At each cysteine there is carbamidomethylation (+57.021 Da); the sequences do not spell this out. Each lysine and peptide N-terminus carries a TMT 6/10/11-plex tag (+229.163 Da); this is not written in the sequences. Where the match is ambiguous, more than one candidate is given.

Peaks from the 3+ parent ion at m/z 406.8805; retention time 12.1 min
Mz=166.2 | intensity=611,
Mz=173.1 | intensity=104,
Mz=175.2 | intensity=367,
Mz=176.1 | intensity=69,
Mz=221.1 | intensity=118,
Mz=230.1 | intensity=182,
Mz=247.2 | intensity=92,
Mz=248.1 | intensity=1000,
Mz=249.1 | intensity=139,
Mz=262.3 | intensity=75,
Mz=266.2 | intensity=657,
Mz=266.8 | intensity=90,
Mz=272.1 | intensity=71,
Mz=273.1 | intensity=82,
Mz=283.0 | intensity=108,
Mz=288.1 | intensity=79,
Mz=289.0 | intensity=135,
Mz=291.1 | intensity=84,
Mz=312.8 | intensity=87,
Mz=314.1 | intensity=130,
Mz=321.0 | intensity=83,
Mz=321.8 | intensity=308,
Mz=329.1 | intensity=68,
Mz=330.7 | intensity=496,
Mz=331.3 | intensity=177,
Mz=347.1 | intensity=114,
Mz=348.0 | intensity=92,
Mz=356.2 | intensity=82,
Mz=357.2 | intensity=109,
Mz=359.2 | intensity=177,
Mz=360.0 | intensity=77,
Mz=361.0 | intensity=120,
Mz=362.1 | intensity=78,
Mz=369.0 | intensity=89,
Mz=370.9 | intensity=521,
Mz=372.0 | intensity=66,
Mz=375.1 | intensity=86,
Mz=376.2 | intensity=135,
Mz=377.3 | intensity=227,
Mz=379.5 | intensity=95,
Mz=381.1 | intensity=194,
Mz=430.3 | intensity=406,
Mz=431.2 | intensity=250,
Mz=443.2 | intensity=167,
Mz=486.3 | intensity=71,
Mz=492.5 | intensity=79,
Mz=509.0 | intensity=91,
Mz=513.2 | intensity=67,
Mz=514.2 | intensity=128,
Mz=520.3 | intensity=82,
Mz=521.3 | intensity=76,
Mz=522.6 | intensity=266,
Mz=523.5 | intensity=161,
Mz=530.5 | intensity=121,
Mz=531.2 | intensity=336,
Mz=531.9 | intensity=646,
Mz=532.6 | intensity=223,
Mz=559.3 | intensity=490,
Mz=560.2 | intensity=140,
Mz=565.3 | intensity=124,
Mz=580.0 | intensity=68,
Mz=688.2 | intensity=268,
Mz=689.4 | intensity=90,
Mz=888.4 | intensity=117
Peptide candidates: {"EAEEAERR": 0.99}
Molecular formula: C46[13C]4H84N15[15N]O19 | Monoisotopic mass: 1217.6203 Da | Precursor error: -0.5 ppm | Intensity explained: 41% | Backbone bonds with an ion: 6 of 7 | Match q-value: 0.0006 | Order taken from the database: A5-E6
Identified fragments: {"266.2": "y4++", "166.2": "y2++", "330.7": "y5++", "559.3": "b3", "430.3": "b2", "175.2": "y1", "531.2": "y4 or a3", "688.2": "b4", "522.6": "b7++", "359.2": "b1", "331.3": "y2 or a1", "443.2": "y3-NH3", "560.2": "b3 M+1", "221.1": "y5+++", "888.4": "b6", "689.4": "b4 M+1", "513.2": "y4-H2O"}

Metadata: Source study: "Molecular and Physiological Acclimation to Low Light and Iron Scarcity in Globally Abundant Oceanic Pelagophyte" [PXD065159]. Taxonomy: Pelagomonas calceolata. Experimental condition: strain: CCMP1756; material: cells; medium: Aquil synthetic seawater; mixed conditions: iron replete, deplete and resupply at high and low light, day and night, plus pooled reference; fraction: 4. The digesting enzyme was trypsin. For these measurements the instrument was LTQ Orbitrap Velos and fragmentation was done by CID. Fragment m/z values are accurate only to about 0.5.